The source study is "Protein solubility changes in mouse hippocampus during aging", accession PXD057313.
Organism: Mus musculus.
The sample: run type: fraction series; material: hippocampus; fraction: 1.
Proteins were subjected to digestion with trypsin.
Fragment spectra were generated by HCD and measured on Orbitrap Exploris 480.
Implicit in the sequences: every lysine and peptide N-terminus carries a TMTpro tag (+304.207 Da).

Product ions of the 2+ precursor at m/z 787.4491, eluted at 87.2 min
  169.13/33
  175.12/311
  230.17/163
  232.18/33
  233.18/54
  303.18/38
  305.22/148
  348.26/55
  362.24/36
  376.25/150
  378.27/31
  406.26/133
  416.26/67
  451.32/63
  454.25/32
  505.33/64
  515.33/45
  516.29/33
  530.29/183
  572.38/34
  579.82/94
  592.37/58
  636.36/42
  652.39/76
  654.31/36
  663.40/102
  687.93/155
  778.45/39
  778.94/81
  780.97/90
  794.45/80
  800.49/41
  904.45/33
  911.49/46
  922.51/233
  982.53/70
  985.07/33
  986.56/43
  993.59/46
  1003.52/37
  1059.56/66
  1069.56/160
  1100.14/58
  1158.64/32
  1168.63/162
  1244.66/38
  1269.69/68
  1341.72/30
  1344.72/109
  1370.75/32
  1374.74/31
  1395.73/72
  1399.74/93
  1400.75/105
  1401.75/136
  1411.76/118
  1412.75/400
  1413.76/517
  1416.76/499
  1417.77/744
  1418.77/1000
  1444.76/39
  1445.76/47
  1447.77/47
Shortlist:
1. TVSAMQHVLQR, probability 99%
Modified residues: only the fixed ones; Formula: C61[13C]7H117N19[15N]2O19S; Calculated monoisotopic mass: 1572.8731 Da; Precursor error: +6.7 ppm; Protein: Pyridoxal kinase (Pdxk, Q8K183); Location: 259-269; Order not fixed by the main ion series: none
Peak identities: y1 at 175.12, y2 at 303.18, y3 at 416.26, y4 at 515.33, y5 at 652.39, y7 at 911.49, y8 at 982.53, y9 at 1069.56, y10 at 1168.63, b1 at 406.26, b2 at 505.33, b3 at 592.37, b4 at 663.40, b5 at 794.45, b6 at 922.51, b7 at 1059.56, b7^2+ at 530.29, b8 at 1158.64, b8^2+ at 579.82, b9^2+ at 636.36, a1 at 378.27, precursor-H2O^2+ at 778.45, precursor-NH3^2+ at 778.94, whole tag at 305.22